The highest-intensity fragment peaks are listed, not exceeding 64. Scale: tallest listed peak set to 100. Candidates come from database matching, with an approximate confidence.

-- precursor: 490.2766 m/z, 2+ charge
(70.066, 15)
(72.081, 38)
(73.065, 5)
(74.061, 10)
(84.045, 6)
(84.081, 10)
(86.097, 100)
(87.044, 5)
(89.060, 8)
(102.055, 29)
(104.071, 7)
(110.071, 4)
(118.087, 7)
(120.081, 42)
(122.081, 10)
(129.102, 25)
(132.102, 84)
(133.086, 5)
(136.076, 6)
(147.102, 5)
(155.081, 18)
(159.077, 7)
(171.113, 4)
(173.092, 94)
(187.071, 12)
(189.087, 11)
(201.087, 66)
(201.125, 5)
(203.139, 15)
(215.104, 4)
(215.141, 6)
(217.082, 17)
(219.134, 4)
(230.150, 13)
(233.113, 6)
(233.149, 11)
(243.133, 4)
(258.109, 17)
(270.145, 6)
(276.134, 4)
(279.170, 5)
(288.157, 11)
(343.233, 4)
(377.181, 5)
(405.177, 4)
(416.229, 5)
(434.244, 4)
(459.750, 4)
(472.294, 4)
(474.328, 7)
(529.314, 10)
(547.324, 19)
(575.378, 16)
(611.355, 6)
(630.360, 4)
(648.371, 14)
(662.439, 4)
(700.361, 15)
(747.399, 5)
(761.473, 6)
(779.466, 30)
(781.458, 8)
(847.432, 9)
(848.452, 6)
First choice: AEGFTKLTL
How sure: confident
PTMs: none | Elemental formula: C45H74N10O14 | Monoisotopic mass: 978.5386 Da | Precursor mass error: +0.1 ppm | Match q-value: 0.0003 | From protein: BRISC and BRCA1-A complex member 2 (BABAM2, Q9NXR7) | Residues: 291-299 | Species: Homo sapiens | Neutral mass: 978.539 Da
Peak identities: imm. T at 74.06 | imm. E-H2O at 84.05 | imm. K-NH3 at 84.08 | imm. L/I at 86.10 | imm. E at 102.06 | imm. F at 120.08 | y1 at 132.10 | internal EG-CO at 159.08 | a2 at 173.09 | internal EG at 187.07 | b2 at 201.09 | y2-H2O at 215.14 | internal TK at 230.15 | y2 at 233.15 | b3 at 258.11 | internal TKL at 343.23 | a4 at 377.18 | b4 at 405.18 | y4 at 474.33 | y5 at 575.38 | b7 at 747.40 | y7 at 779.47 | b8 at 848.45

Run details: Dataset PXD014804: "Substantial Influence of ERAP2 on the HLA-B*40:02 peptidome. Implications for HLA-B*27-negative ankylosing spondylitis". The material is from Homo sapiens. Peptides analyzed as is, no protease digest. Fragmentation: HCD; instrument: Q Exactive.